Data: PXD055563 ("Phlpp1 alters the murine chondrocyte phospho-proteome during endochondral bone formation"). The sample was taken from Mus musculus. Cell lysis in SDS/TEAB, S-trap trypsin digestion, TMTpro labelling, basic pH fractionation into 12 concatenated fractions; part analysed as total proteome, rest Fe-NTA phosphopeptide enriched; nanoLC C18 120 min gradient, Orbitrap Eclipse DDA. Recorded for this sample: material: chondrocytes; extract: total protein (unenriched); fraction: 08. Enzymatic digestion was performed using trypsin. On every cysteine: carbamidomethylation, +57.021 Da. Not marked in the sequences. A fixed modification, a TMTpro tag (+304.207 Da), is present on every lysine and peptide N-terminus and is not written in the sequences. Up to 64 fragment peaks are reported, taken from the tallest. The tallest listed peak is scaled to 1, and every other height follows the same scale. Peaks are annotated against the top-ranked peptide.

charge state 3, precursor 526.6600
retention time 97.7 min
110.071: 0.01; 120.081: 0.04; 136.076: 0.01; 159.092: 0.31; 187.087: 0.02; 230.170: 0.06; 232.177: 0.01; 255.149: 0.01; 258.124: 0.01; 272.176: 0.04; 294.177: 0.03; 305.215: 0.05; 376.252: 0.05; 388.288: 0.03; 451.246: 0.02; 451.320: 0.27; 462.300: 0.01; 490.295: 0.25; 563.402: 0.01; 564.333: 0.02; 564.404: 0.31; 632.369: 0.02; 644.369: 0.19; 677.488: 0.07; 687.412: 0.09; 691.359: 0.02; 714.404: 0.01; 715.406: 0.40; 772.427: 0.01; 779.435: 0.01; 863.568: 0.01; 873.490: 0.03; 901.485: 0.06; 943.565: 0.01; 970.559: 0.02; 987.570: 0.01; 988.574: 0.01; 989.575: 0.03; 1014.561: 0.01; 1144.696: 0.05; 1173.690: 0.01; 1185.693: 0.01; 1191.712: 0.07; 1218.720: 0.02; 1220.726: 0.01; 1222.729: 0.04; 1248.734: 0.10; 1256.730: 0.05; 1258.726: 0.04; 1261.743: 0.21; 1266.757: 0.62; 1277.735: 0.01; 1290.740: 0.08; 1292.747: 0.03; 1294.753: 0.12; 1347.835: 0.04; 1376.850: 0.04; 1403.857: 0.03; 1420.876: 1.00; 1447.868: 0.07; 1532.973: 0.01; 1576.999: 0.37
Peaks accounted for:
y1 +K: 451.320
y2 +L: 564.404
y3 +I: 677.488
y4 +W: 863.568
b1 +A: 376.252
b2 +N: 490.295
b4 +PG: 644.369
b5 +A: 715.406
b6 +W: 901.485
b7 +I: 1014.561
y8-NH3: 1185.693
a2: 462.300
a5: 687.412
a6: 873.490
immonium W: 159.092
intact tag: 305.215
Peptide call: ANPGAWILK, probability 0.99
Modified residues: only the fixed ones; Formula: C62[13C]14H122N14[15N]4O17; Calculated mass: 1576.9586 Da; Matched intensity: 38%; Bond coverage: 7 of 8; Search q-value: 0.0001; Source protein: UDP-glucose:glycoprotein glucosyltransferase 1 (Uggt2, E9Q4X2); Protein positions: 1125-1133; Taxon: Mus musculus; Precursor neutral mass: 1576.958 Da